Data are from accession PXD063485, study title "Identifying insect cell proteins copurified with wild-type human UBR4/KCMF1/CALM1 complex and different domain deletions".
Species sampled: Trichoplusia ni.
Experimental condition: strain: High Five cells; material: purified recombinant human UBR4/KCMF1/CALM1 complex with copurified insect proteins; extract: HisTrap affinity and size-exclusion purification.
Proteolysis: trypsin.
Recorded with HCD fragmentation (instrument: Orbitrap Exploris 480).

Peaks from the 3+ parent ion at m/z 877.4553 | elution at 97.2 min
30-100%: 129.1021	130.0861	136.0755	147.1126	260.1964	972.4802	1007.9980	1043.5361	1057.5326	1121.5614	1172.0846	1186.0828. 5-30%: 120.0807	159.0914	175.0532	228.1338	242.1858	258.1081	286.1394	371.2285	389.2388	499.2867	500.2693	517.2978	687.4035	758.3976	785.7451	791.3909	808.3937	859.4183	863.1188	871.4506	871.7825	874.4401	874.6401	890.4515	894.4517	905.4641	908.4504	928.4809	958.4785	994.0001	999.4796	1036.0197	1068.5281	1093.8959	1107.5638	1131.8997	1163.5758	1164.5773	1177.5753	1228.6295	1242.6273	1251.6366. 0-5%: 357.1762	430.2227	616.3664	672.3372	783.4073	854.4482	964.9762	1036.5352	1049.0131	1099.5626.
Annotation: 120.0807 (imm. F), 129.1021 (y1-18), 130.0861 (y1-17), 136.0755 (imm. Y), 147.1126 (y1), 175.0532 (b1), 228.1338 (int. IN), 242.1858 (y2-18), 258.1081 (int. QE), 260.1964 (y2), 357.1762 (int. VQE), 371.2285 (y3-18), 389.2388 (y3), 430.2227 (b3), 499.2867 (y4-18), 500.2693 (y4-17), 517.2978 (y4), 616.3664 (y5), 687.4035 (y6), 758.3976 (b6), 808.3937 (b12(2+)), 854.4482 (y14-18(2+)), 871.4506 (precursor-18(3+)), 871.7825 (precursor-17(3+)), 905.4641 (b7), 908.4504 (b14(2+)), 972.4802 (b15(2+)), 994.0001 (y16(2+)), 999.4796 (b16-17(2+)), 1007.9980 (b16(2+)), 1049.0131 (b17-17(2+)), 1057.5326 (b17(2+)), 1068.5281 (b8), 1121.5614 (b18(2+)), 1177.5753 (b19-17(2+)), 1186.0828 (b19(2+)), 1242.6273 (b20(2+))
Suggested sequence: (carb)-MVRTINFYYNNRTVQAVQELK (likely)
Measured neutral mass: 2629.344 Da